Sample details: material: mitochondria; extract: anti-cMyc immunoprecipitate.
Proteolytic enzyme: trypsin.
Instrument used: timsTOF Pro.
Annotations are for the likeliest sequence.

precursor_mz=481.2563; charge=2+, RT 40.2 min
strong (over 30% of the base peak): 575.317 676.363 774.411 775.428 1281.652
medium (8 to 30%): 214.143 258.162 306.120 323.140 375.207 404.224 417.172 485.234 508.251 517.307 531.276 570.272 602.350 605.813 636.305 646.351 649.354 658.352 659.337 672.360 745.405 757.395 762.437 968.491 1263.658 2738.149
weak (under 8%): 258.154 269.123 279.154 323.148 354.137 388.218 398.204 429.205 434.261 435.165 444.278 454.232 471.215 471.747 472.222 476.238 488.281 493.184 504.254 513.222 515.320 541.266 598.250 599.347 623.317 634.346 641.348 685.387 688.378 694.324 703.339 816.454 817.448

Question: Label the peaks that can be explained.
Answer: 258.162 (a2), 279.154 (y5-H2O++), 388.218 (y7++), 417.172 (internal TSNN), 429.205 (internal SNNI), 488.281 (y4), 570.272 (b5-H2O), 575.317 (y5), 658.352 (y6-H2O), 659.337 (y6-NH3), 676.363 (y6), 775.428 (y7)

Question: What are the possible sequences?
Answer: WVTSNNIK - 0.99

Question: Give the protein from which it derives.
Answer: Uncharacterized membrane protein C16E9.09c (SPBC16E9.09c, O14324), residues 58 to 65.

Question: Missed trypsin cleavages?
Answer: None.

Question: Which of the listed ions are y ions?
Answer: y4, y5, y6 and y7.

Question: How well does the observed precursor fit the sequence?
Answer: The error is -5.0 ppm, given a calculated m/z of 481.2587.